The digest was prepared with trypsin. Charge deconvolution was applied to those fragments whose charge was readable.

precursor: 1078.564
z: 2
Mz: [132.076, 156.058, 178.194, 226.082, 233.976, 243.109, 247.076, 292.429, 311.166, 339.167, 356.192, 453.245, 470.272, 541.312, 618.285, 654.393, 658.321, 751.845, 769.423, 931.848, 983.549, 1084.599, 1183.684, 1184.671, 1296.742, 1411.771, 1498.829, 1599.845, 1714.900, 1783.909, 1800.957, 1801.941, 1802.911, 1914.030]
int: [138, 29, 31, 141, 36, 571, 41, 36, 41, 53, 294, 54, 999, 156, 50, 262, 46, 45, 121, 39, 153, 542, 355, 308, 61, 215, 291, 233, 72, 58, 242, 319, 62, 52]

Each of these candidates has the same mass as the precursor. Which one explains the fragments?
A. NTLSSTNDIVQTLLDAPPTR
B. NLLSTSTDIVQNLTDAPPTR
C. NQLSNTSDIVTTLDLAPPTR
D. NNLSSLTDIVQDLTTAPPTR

C, i.e. NQLSNTSDIVTTLDLAPPTR. The number of matched b and y ions is 5 for A, 3 for B, 17 for C and 3 for D.

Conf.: very high
Assignments: {"470.27": "y4", "541.31": "y5", "654.39": "y6", "769.42": "y7", "983.55": "y9", "1084.60": "y10", "1183.68": "y11", "1296.74": "y12", "1411.77": "y13", "1498.83": "y14", "1599.85": "y15", "1800.96": "y17", "1914.03": "y18", "243.11": "b2", "356.19": "b3", "658.32": "b6", "1783.91": "b17", "453.25": "y4-NH3", "226.08": "b2-NH3", "339.17": "b3-NH3"}